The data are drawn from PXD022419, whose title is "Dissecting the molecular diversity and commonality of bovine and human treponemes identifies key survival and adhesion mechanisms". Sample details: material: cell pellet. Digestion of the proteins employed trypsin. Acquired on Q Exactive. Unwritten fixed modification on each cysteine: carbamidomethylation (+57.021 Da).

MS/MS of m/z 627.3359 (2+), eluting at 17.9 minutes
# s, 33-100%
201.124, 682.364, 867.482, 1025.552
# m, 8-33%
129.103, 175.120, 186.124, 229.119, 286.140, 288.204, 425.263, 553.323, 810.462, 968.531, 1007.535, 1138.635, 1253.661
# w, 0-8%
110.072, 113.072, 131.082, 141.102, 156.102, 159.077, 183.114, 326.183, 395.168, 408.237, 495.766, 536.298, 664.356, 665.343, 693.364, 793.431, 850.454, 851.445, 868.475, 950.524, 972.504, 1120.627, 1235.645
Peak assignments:
* 175.12 = y1
* 288.20 = y2
* 425.26 = y3
* 553.32 = y4
* 682.36 = y5
* 810.46 = y6
* 867.48 = y7
* 968.53 = y8
* 1025.55 = y9
* 1138.64 = y10
* 229.12 = b2
* 286.14 = b3
* 408.24 = y3-NH3
* 536.30 = y4-NH3
* 664.36 = y5-H2O
* 665.34 = y5-NH3
* 793.43 = y6-NH3
* 850.45 = y7-NH3
* 950.52 = y8-H2O
* 1007.54 = y9-H2O
* 1120.63 = y10-H2O
* 201.12 = a2
* 1253.66 = precursor
* 131.08 = int GT-CO
* 159.08 = int GT
* 186.12 = int GK
* 395.17 = int EQH
* 110.07 = imm. H
Plausible peptides:
1. DLGTGKEQHIR (prob. 99%)
Modified residues: none; Matched intensity: 89%; Cleavages seen: 10 of 10; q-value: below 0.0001; Observed mass: 1252.657 Da; Order taken from the database: none